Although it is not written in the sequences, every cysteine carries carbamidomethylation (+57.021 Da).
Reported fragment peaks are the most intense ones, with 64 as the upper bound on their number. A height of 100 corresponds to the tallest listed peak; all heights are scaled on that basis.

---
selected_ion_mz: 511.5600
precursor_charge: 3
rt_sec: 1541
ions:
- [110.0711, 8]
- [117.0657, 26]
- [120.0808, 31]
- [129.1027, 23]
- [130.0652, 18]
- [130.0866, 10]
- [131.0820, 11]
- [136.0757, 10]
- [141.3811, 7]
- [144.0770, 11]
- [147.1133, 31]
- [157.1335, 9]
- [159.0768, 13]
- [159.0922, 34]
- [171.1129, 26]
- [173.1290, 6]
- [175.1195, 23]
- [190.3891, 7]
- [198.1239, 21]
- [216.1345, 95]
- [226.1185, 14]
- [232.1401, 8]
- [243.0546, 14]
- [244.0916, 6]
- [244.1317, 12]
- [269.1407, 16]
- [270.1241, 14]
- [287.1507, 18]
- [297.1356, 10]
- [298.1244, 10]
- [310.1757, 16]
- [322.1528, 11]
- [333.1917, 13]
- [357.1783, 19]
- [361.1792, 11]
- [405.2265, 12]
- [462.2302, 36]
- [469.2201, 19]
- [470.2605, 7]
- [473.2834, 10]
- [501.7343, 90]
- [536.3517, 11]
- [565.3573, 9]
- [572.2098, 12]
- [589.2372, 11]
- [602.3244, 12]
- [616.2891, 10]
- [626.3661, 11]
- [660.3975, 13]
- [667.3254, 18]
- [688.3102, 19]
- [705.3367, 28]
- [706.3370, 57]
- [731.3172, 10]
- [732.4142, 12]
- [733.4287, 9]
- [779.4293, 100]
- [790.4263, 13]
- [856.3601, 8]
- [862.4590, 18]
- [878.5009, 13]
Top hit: KDCANVNDFFM(+15.99)R
P(correct): 99%
Monoisotopic mass: 1531.6548 Da | Mass error: +2.2 ppm | Share of listed intensity explained: 24% | Bond coverage: 8 of 11 | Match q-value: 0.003 | Protein: Serine/threonine-protein kinase RIO1 (RIOK1, Q9BRS2) | Protein positions: 359-370 | Taxon: Homo sapiens
Peak identities:
216.1345: a2
120.0808: imm(F)
175.1195: y1
688.3102: b6
469.2201: y3
226.1185: b2-H2O
244.1317: b2
405.2265: y3-CH4SO
572.2098: b5-NH3
589.2372: b5
322.1528: y2
616.2891: y4
731.3172: y5

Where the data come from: Sample organism: Homo sapiens. The sample: material: cell lysate affinity pull-down. The enzyme used for digestion was trypsin. Instrument = Q Exactive Plus; fragmentation = HCD.